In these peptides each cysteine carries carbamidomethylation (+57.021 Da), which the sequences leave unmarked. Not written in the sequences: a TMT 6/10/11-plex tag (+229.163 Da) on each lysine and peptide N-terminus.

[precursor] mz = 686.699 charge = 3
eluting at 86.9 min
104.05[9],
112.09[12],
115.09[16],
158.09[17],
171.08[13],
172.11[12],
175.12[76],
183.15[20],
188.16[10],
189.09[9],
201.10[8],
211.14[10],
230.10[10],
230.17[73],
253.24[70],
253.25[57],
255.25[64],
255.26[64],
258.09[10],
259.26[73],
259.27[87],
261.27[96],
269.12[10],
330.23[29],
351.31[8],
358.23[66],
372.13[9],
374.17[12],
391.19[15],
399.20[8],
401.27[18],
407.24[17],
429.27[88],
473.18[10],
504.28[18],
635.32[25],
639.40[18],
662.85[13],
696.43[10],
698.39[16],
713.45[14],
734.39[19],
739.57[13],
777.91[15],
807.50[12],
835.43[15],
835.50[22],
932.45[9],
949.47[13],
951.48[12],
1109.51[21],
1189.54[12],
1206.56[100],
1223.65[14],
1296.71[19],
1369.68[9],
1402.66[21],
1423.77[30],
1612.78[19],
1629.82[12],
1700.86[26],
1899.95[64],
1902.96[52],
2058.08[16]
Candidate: QAPLGRPCNTVMLSER, very high
Chemical formula: C83[13C]4H149N26[15N]O26S2
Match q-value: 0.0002
Taxon: Mytilus galloprovincialis
Measured neutral mass: 2057.075 Da
Residues the ladder does not order: P3-L4, S14-E15
Assignments:
Imm-M: 104.05
Imm-R-NH3: 112.09
y1-NH3: 158.09
y1: 175.12
int. PL-CO: 183.15
int. PL: 211.14
int. PC-CO: 230.10
intact tag: 230.17
int. PC: 258.09
a1: 330.23
b1: 358.23
int. PCN: 372.13
y3-NH3: 374.17
y3: 391.19
a2: 401.27
b2: 429.27
int. PCNT: 473.18
y4: 504.28
y5: 635.32
b4: 639.40
b10^2+: 662.85
b5: 696.43
y6: 734.39
b12^2+: 777.91
y7: 835.43
b6-NH3: 835.50
y8-NH3: 932.45
y8: 949.47
y9: 1109.51
y10-NH3: 1189.54
y10: 1206.56
b9: 1223.65
y12-NH3: 1402.66
b11: 1423.77
y14-NH3: 1612.78
y14: 1629.82
y15: 1700.86
prec: 2058.08

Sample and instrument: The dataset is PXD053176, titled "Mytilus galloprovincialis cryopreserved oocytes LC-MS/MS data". The analysed material came from Mytilus galloprovincialis. The protein sample was treated with trypsin for digestion. Spectrometer: LTQ Orbitrap Elite.